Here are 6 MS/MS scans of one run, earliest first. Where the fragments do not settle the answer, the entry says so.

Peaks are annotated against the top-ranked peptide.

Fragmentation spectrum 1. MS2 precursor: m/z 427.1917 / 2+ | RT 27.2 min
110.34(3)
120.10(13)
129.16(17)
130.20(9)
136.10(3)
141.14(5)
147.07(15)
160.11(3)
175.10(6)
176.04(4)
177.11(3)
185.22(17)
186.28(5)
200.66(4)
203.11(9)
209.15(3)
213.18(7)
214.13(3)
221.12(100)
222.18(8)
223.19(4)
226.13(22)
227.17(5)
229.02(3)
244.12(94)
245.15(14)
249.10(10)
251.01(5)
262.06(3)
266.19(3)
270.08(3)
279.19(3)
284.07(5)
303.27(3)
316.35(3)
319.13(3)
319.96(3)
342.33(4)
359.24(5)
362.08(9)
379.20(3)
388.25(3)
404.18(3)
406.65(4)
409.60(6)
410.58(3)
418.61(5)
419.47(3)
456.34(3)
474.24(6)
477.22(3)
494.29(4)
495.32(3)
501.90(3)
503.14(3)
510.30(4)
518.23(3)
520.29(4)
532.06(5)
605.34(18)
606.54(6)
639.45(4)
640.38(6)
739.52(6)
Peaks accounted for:
y1	147.07
y2	244.12
y3	359.24
y4	474.24
y5	605.34
b2	249.10
y1-18	129.16
y2-18	226.13
b3-18	362.08
b4-18	477.22
a2	221.12
imm F	120.10
Possible peptides:
1. TFMDDPK - confident
Modifications: none
Share of listed intensity explained: 57%
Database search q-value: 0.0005
Neutral mass: 852.369 Da

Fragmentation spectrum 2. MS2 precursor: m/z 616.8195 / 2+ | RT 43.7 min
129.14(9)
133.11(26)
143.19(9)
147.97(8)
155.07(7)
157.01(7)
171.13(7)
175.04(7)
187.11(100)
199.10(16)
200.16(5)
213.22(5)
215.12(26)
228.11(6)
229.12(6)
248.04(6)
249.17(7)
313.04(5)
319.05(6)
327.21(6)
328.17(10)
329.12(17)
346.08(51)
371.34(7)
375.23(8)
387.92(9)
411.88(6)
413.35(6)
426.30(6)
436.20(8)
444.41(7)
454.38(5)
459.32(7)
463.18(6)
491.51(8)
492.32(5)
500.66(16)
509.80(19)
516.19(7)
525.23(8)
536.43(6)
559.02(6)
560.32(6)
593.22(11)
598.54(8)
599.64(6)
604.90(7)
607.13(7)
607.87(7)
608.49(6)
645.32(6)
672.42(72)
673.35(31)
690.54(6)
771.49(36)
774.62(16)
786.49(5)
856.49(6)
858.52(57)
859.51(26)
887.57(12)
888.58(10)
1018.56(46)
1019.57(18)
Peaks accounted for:
y1	147.97
y2	249.17
y3	346.08
y4	459.32
y6	672.42
y7	771.49
y8	858.52
y9	1018.56
y9^2+	509.80
b2	215.12
b3	375.23
b7^2+	387.92
b8	887.57
y3-18	328.17
a2	187.11
precursor-18^2+	607.87
y6 M+1	673.35
y8 M+1	859.51
y9 M+1	1019.57
Possible peptides:
1. TLC[Carbamidomethyl]SVGRIPTE - confident
Modifications: carbamidomethylation on C3
Share of listed intensity explained: 61%
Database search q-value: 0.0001
Neutral mass: 1231.624 Da

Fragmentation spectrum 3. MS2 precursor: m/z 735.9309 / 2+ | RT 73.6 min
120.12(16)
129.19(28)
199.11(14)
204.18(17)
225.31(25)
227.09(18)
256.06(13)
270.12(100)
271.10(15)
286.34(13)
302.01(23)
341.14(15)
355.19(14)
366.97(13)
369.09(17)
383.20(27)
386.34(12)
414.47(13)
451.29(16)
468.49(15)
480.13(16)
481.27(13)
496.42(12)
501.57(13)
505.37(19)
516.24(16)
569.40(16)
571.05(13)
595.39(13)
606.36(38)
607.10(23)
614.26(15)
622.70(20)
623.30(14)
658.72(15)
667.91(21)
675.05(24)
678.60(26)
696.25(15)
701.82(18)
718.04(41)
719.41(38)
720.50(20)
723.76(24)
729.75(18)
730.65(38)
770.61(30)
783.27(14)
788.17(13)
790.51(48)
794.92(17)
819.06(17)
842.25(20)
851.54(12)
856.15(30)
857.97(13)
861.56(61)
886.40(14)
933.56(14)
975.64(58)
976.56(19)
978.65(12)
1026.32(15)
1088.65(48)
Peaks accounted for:
y2	204.18
y5	505.37
y6	606.36
y7	719.41
y8	790.51
y9	861.56
y10	975.64
y11	1088.65
b3	270.12
b4	383.20
b5	496.42
a5	468.49
a2 or y1-18	129.19
y7 M+1	720.50
y10 M+1	976.56
Possible peptides:
1. GVLLLNAALTTEAGK - confident
Modifications: none
Share of listed intensity explained: 39%
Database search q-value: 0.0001
Neutral mass: 1469.847 Da

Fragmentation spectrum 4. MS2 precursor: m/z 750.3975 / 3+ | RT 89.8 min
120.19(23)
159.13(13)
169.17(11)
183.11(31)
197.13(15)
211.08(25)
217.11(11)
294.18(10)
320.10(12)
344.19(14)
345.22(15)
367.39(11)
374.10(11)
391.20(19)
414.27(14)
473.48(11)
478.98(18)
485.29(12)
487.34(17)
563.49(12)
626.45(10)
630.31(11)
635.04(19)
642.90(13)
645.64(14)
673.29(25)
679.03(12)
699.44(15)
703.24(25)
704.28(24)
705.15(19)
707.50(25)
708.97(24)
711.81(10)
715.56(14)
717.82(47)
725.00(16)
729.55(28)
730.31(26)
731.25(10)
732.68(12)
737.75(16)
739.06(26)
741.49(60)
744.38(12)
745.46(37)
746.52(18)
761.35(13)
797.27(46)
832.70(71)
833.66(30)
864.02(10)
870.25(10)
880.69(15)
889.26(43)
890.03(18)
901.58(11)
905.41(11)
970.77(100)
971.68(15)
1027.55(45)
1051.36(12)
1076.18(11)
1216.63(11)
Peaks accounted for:
y2	294.18
y3	391.20
y14^2+	797.27
y15^2+	832.70
y16^2+	889.26
y17^2+	970.77
y19^3+	717.82
b2	197.13
a2	169.17
imm F	120.19
imm W	159.13
Possible peptides:
1. VPLYLAWAGVGRPEDYAPFK - fairly confident
Modifications: none
Share of listed intensity explained: 29%
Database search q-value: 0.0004
Neutral mass: 2248.171 Da

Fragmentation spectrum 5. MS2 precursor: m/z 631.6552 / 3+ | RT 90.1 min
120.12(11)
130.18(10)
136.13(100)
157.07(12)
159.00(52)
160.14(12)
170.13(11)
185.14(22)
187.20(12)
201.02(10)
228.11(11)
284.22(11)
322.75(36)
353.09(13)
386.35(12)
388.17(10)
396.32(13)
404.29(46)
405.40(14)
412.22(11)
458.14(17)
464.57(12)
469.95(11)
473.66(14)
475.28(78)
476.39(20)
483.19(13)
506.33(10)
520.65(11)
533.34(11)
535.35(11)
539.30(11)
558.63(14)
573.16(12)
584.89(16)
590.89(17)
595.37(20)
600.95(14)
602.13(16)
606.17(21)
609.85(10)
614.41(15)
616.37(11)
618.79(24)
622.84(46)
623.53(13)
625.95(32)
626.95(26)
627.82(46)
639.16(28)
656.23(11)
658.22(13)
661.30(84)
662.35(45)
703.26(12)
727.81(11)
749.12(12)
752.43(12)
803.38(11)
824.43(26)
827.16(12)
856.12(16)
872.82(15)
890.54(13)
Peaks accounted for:
y4	404.29
y5	475.28
y6	661.30
y7	824.43
y11^2+	627.82
b2	185.14
b3	284.22
b4	412.22
b7	752.43
b10^2+	535.35
y1-18 or a2	157.07
precursor-18^3+	625.95
imm Y	136.13
imm W	159.00
y4 M+1	405.40
y5 M+1	476.39
y6 M+1	662.35
Possible peptides:
1. ALVQNLLDDSYWASAAR - confident
Modifications: none
Share of listed intensity explained: 47%
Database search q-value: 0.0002
Neutral mass: 1891.944 Da

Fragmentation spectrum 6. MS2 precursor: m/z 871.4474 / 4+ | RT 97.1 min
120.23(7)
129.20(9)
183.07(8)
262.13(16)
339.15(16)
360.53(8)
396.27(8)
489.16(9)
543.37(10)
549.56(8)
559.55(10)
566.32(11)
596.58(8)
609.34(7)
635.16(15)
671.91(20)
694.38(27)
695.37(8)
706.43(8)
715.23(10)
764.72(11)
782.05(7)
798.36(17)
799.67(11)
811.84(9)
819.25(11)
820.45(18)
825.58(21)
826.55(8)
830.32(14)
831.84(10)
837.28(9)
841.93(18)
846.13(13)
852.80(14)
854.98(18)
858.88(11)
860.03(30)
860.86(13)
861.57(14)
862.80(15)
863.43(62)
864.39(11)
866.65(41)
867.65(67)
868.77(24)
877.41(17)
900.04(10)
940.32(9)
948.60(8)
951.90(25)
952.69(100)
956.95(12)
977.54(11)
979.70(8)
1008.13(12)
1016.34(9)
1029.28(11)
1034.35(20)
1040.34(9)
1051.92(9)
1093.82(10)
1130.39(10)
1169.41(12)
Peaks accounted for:
y8	977.54
y14^2+	782.05
y15^2+	825.58
y18^3+	635.16
y19^2+	1016.34
y20^2+	1051.92
b2	262.13
b9^2+	549.56
b20^2+	1040.34
y18^2+ or b18-18^2+	951.90
Possible peptides:
1. FNLYYSVPLQGVAQPGVSTGQALDTMEEIAKR - tentative
Neutral mass: 3481.760 Da

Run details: The specimen is from Methylorubrum extorquens PA1. Recorded for this sample: strain: PA1; material: bacterial cells; setting: in planta (Arabidopsis thaliana phyllosphere). For digestion, trypsin was used. Recorded with HCD fragmentation (instrument: Orbitrap Fusion). Low-resolution MS/MS; allow 0.5 m/z on fragment masses.